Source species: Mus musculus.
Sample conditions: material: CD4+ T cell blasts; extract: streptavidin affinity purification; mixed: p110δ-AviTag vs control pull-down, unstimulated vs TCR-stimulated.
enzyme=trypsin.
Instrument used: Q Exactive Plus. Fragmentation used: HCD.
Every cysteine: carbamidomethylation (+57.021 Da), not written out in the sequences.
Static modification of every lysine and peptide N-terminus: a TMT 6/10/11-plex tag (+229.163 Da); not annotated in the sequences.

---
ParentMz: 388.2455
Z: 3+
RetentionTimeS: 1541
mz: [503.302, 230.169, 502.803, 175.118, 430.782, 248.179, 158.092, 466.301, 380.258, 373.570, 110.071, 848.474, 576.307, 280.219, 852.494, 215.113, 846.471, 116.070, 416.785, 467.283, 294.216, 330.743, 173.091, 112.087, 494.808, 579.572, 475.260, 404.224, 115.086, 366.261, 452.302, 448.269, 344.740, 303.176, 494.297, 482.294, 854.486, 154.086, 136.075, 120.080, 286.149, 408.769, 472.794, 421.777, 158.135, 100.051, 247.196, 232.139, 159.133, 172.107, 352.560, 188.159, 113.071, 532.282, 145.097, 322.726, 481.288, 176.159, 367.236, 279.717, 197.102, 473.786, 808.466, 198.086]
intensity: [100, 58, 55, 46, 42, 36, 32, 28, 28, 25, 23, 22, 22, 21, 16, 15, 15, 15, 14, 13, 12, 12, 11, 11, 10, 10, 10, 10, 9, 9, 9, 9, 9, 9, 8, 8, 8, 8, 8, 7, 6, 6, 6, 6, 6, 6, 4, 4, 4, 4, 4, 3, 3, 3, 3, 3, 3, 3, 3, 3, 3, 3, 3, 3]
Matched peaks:
175.118: y1
232.139: y2
303.176: y3
404.224: y4
475.260: y5
576.307: y6
294.216: b1(2+)
344.740: b2(2+)
380.258: b3(2+)
430.782: b4(2+)
466.301: b5(2+)
494.808: b6(2+)
158.092: y1-17
215.113: y2-17
286.149: y3-17
421.777: b4-18(2+)
112.087: imm. R-17
230.169: whole tag
Potential peptides: {"KTATAGR": "99%"}
Modified residues: only the fixed ones
Precursor mass error: -7.6 ppm
Bond coverage: 6 of 6
Residues whose order the peaks leave open: none